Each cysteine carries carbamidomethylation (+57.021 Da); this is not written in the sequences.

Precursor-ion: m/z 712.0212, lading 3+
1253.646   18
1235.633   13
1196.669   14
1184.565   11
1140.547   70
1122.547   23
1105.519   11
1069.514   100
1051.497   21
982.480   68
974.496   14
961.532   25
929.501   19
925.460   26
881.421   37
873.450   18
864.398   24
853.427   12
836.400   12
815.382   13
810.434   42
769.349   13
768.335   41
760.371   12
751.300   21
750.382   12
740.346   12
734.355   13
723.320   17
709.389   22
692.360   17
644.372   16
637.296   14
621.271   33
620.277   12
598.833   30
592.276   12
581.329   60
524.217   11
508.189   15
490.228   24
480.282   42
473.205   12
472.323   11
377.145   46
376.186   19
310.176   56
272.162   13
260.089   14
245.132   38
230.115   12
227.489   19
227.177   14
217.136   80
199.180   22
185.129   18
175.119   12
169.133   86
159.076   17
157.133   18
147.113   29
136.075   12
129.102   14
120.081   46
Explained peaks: 1069.514 is y10 | 217.136 is a2 | 1140.547 is y11 | 982.480 is y9 | 581.329 is y5 | 310.176 is y2 | 377.145 is internal-FND | 120.081 is immonium F | 810.434 is y7 | 480.282 is y4 | 768.335 is b6 | 245.132 is b2 | 881.421 is b7 | 621.271 is b5 | 147.113 is y1 | 925.460 is y8 | 864.398 is b7-NH3 | 490.228 is internal-NDFL | 1122.547 is y11-H2O | 199.180 is internal-LL-CO | 709.389 is y6 | 1051.497 is y10-H2O | 376.186 is internal-DFL | 157.133 is internal-LA-CO | 185.129 is internal-LA | 1253.646 is y12 | 692.360 is y6-NH3 | 159.076 is internal-AS | 508.189 is internal-MFND | 260.089 is internal-SGD | 227.177 is internal-LL | 129.102 is y1-H2O | 272.162 is internal-LAS | 1235.633 is y12-H2O | 136.075 is immonium Y | 230.115 is internal-TQ | 740.346 is a6 | 853.427 is a7 | 524.217 is internal-FNDF
ID: LMFNDFLLASGDTQTGIYK (0.99)
PTMs: none
Precursor mass error: -1.6 ppm
Matched intensity: 73%
Protein match: Hydroxymethylglutaryl-CoA synthase, mitochondrial (HMGCS2, Q2KIE6)
Residues: 315-333
Species: Bos taurus
Neutral mass: 2133.042 Da
Order not fixed by the main ion series: L1-M2, F3-D5, G16-I17

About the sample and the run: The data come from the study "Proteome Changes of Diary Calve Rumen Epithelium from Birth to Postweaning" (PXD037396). Species: Bos taurus. Digested with trypsin. Fragmentation: HCD; instrument: Q Exactive HF.